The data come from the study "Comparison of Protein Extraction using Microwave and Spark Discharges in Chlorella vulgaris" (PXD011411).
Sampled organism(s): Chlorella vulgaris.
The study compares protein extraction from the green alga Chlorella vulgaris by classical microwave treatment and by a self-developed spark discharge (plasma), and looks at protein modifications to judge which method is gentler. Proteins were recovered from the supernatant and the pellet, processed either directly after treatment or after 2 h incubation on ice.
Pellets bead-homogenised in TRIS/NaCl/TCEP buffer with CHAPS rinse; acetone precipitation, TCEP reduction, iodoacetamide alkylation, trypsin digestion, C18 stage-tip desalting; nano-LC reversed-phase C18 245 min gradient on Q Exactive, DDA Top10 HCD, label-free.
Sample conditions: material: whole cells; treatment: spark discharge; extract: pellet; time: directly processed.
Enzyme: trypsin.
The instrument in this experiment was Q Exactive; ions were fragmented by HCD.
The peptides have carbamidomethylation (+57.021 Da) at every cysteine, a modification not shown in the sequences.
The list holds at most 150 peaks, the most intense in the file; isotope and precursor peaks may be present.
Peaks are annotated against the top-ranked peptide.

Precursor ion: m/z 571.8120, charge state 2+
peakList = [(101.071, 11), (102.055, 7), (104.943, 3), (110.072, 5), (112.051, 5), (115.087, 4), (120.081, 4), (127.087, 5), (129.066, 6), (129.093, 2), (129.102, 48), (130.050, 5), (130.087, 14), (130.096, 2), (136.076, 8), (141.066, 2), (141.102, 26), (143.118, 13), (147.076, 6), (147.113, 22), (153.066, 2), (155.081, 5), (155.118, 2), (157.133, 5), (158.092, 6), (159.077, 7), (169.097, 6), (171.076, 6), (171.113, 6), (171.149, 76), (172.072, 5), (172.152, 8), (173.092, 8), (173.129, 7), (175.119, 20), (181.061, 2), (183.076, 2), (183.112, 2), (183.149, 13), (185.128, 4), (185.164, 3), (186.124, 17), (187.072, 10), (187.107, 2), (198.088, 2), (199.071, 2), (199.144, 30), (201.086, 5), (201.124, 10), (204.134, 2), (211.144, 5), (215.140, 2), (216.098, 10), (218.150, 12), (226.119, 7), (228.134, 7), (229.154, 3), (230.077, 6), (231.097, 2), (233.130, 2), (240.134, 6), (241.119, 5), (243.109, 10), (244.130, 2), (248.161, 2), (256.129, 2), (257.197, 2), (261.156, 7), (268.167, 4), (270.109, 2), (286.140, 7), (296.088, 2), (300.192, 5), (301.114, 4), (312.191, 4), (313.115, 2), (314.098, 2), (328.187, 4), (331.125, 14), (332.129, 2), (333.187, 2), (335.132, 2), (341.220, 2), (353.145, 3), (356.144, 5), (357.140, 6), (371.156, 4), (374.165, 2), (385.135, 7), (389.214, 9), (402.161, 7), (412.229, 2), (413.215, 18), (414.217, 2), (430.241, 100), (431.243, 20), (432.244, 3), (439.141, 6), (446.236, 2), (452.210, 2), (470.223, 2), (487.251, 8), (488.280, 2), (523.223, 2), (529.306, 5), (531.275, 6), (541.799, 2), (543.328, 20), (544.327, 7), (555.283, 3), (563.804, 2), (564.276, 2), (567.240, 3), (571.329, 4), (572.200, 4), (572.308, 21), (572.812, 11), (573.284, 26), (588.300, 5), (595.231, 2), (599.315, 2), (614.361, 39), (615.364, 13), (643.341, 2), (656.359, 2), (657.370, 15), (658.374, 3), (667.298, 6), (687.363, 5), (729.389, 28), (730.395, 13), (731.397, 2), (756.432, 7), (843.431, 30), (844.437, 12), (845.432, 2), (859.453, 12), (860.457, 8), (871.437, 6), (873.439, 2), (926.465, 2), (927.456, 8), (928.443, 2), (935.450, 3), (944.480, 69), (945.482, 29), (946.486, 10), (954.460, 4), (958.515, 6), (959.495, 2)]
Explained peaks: 175.12 -> y1+ +R; 333.19 -> y3+ +AS; 430.24 -> y4+ +P; 543.33 -> y5+ +L; 614.36 -> y6+ +A; 729.39 -> y7+ +D; 843.43 -> y8+ +N; 944.48 -> y9+ +T; 199.14 -> b2+ +VV; 300.19 -> b3+ +T; 158.09 -> y1-NH3+; 412.23 -> y4-H2O+; 413.22 -> y4-NH3+; 926.47 -> y9-H2O+; 927.46 -> y9-NH3+; 171.15 -> a2+; 141.07 -> internal AS-H2O; 141.10 -> internal PA-CO; 157.13 -> internal AL-CO; 159.08 -> internal AS; 169.10 -> internal PA; 173.13 -> internal VT-CO; 183.11 -> internal VT-H2O; 183.15 -> internal LP-CO; 185.13 -> internal AL; 187.07 -> internal DA; 198.09 -> internal TN-H2O; 201.12 -> internal VT; 211.14 -> internal LP; 216.10 -> internal TN; 230.08 -> internal ND; 256.13 -> internal PAS; 301.11 -> internal NDA; 313.12 -> internal TND-H2O; 331.13 -> internal TND; 402.16 -> internal TNDA; 172.15 -> a2+ M+1; 332.13 -> internal TND M+1; 414.22 -> y4-NH3+ M+1; 431.24 -> y4+ M+1; 432.24 -> y4+ M+2; 544.33 -> y5+ M+1; 615.36 -> y6+ M+1; 730.40 -> y7+ M+1; 731.40 -> y7+ M+2; 844.44 -> y8+ M+1; 945.48 -> y9+ M+1; 946.49 -> y9+ M+2
Candidates: {"VVTNDALPASR": "99%"}
Chemical formula: C48H83N15O17
Theoretical neutral mass: 1141.6091 Da
Precursor mass error: +0.3 ppm
Intensity explained: 55%
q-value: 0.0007
Protein: Rhodanese domain-containing protein (D9Q98_008671, A0A9D4YTY5)
Residues: 181-191
Taxon: Chlorella vulgaris
Measured neutral mass: 1141.609 Da
Order not shown by the fragments: A9-S10